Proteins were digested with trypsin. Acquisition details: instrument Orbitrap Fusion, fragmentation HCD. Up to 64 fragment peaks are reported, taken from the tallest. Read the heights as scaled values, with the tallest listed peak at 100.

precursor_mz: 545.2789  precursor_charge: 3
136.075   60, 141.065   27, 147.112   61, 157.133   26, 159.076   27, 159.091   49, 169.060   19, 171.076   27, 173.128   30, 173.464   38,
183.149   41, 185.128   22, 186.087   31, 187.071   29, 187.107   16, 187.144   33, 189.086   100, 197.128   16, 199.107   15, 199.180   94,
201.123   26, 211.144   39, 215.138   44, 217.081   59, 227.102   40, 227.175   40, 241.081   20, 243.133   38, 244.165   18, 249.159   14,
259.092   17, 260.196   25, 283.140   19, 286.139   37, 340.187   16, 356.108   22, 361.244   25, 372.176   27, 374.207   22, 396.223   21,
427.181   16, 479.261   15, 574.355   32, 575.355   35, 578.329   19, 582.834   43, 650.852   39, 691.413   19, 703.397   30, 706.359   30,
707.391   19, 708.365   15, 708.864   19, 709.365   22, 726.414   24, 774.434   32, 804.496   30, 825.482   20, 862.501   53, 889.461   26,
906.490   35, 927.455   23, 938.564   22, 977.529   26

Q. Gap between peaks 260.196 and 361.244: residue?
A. Peak-to-peak difference 101.048; matches threonine (T), residue mass 101.048.

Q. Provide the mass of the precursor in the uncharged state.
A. 1632.815 Da. Working: subtract the proton mass 1.00728 from the m/z, then multiply by 3.

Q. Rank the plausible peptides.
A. ANPLYWDAENVTIK
Probability correct: 0.99

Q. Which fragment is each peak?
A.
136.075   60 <imm(Y)>, 141.065   27 <none>, 147.112   61 <y1>, 157.133   26 <none>, 159.076   27 <none>, 159.091   49 <imm(W)>, 169.060   19 <b2-NH3>, 171.076   27 <none>, 173.128   30 <none>, 173.464   38 <none>,
183.149   41 <none>, 185.128   22 <none>, 186.087   31 <b2>, 187.071   29 <none>, 187.107   16 <none>, 187.144   33 <none>, 189.086   100 <none>, 197.128   16 <none>, 199.107   15 <none>, 199.180   94 <none>,
201.123   26 <none>, 211.144   39 <none>, 215.138   44 <none>, 217.081   59 <none>, 227.102   40 <none>, 227.175   40 <none>, 241.081   20 <none>, 243.133   38 <none>, 244.165   18 <none>, 249.159   14 <none>,
259.092   17 <none>, 260.196   25 <y2>, 283.140   19 <b3>, 286.139   37 <none>, 340.187   16 <none>, 356.108   22 <none>, 361.244   25 <y3>, 372.176   27 <none>, 374.207   22 <PLY internal>, 396.223   21 <b4>,
427.181   16 <none>, 479.261   15 <none>, 574.355   32 <y5>, 575.355   35 <none>, 578.329   19 <none>, 582.834   43 <none>, 650.852   39 <none>, 691.413   19 <none>, 703.397   30 <y6>, 706.359   30 <none>,
707.391   19 <none>, 708.365   15 <none>, 708.864   19 <none>, 709.365   22 <none>, 726.414   24 <none>, 774.434   32 <y7>, 804.496   30 <none>, 825.482   20 <none>, 862.501   53 <none>, 889.461   26 <y8>,
906.490   35 <none>, 927.455   23 <none>, 938.564   22 <none>, 977.529   26 <none>

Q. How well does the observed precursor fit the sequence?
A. Calc. m/z 545.2789, error +0.1 ppm.